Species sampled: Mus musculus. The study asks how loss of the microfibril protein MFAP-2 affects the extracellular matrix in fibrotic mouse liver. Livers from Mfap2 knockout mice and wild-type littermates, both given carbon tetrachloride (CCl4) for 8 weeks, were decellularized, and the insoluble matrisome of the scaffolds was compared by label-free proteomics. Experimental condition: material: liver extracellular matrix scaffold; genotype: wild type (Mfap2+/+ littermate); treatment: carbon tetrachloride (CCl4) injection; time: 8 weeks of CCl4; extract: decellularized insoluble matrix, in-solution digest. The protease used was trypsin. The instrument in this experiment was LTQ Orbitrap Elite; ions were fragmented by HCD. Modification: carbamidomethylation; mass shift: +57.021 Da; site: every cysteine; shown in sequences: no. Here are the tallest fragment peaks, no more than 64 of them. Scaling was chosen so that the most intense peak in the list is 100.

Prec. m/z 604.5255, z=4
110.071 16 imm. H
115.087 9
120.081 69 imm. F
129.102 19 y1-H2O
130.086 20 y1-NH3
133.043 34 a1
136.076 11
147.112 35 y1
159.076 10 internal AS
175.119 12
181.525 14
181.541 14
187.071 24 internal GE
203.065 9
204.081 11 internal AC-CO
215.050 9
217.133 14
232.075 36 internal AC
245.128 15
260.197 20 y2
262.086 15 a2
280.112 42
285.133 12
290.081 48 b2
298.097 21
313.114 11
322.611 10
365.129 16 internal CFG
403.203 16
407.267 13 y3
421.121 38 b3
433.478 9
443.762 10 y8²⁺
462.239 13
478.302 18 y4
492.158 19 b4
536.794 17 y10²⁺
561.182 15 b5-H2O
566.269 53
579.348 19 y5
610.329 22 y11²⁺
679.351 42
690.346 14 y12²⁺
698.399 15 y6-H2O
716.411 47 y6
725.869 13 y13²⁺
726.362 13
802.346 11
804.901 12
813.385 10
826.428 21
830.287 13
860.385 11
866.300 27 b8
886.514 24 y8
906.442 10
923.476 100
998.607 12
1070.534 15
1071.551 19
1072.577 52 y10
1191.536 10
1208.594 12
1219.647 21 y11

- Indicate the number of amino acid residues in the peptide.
  Peptide length = 22 residues.

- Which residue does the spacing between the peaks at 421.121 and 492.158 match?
  Subtraction gives 71.037, which matches the residue mass of alanine (A) (71.037).

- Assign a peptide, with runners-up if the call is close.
  * CEMASTGEVACFGEGIHTAFLK	0.99

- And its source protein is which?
  Carbamoyl-phosphate synthase [ammonia], mitochondrial (Cps1, Q8C196), residues 1327 to 1348.

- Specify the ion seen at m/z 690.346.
  m/z 690.346 = y12²⁺; the last 12 residues (CFGEGIHTAFLK), charge 2+.

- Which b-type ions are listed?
  b2, b3, b4 and b8.